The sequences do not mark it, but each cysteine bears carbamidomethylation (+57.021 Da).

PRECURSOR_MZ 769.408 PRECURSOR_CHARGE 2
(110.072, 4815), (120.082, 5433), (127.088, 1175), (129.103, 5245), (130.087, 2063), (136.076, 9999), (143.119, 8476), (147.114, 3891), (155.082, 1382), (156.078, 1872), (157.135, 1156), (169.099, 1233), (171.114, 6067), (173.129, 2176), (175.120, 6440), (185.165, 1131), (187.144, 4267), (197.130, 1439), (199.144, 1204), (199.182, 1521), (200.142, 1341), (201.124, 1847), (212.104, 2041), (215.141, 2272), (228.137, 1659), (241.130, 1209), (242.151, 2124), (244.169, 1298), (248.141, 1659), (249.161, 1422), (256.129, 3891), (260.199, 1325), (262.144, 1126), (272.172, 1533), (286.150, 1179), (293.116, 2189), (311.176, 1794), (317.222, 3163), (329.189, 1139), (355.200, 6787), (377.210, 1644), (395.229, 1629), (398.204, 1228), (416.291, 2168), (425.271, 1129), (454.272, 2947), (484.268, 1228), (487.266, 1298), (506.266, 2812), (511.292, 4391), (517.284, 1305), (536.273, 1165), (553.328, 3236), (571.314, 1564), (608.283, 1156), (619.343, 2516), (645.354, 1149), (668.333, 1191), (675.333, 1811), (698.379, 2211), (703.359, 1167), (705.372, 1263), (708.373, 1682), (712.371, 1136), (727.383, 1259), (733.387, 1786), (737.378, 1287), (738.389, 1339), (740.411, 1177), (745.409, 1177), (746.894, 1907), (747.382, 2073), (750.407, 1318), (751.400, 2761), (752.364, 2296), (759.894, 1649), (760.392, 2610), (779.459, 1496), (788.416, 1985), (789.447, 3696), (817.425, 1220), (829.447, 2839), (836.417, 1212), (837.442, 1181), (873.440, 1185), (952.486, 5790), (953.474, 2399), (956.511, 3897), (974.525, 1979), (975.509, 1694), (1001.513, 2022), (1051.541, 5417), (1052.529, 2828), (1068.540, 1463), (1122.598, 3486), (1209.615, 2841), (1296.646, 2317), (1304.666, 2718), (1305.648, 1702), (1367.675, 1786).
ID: VAASSAVM(diox)GLIETTR
Certainty: 90%
Could also be: none found
Modifications: dioxidation on M8
Molecular formula: C63H112N18O24S
Monoisotopic mass: 1536.7818 Da
Share of listed intensity explained: 27%
Source protein: Enoyl-CoA hydratase domain-containing protein 2, mitochondrial (ECHDC2, Q86YB7)
Ion assignments: 175.120 = y1, 377.210 = y3, 506.266 = y4, 619.343 = y5, 789.447 = y7, 395.229 = y7(2+), 952.486 = y8, 1051.541 = y9, 1122.598 = y10, 1209.615 = y11, 1296.646 = y12, 1367.675 = y13, 171.114 = b2, 242.151 = b3, 675.333 = y13-H2O(2+), 311.176 = b4-H2O, 398.204 = b5-H2O, 143.119 = a2, 760.392 = precursor-H2O(2+)

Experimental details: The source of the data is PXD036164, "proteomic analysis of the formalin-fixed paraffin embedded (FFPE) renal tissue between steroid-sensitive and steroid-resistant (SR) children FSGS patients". The analysed material came from Homo sapiens. Pediatric focal segmental glomerulosclerosis patients were compared by steroid response to find proteins and pathways linked to steroid resistance. Formalin-fixed paraffin-embedded renal biopsies from steroid-sensitive and steroid-resistant patients were profiled by label-free LC-MS/MS proteomics. The protease used was trypsin. The mass spectrometer used was Q Exactive HF, with HCD as the fragmentation method.